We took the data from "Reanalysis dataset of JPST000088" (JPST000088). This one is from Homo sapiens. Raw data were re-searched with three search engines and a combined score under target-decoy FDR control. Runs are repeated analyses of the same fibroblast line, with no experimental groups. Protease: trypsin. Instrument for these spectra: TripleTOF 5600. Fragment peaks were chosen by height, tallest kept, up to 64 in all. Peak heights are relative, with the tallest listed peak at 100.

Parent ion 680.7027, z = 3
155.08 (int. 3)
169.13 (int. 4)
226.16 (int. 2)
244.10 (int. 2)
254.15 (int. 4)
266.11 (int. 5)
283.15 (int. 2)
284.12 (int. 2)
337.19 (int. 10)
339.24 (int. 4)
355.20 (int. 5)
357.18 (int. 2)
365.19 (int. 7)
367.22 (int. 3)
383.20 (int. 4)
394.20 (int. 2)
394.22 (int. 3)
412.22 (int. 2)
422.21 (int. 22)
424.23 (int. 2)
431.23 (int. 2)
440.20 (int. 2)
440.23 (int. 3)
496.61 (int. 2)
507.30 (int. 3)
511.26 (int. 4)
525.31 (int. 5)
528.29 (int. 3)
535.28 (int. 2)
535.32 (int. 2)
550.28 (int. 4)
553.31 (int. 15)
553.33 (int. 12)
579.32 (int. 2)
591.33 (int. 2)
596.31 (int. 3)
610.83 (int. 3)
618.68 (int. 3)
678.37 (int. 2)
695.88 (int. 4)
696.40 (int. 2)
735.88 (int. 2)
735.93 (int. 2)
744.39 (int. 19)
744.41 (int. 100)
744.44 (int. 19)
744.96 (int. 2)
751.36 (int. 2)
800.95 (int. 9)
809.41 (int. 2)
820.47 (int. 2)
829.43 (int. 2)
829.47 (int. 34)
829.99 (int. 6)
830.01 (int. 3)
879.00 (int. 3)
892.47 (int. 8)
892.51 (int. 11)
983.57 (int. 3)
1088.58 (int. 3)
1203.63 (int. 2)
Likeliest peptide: EGPVGLPGIDGRPGPIGPAGAR
Assignment confidence: good, 90%
Also possible: nothing close
Modifications: none; Calculated monoisotopic mass: 2039.0912 Da; Mass error: -2.4 ppm; Bonds covered: 9 of 21; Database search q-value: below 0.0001; Order not fixed by the main ion series: E1-P3, G8-I9, G11-R12, P13-I16, G17-R22
What each peak is:
mz,ion
266.11,b3-H2O
355.20,a4
365.19,b4-H2O
383.20,b4
422.21,b5-H2O
511.26,y6-NH3
525.31,a6
528.29,y6
535.28,b6-H2O
553.31,b6
553.33,y12^2
610.83,y13^2
695.88,y15^2
744.41,y16^2
800.95,y17^2
820.47,b9
829.47,y18^2
879.00,y19^2
892.51,y10
1088.58,y12-NH3
1203.63,y13-NH3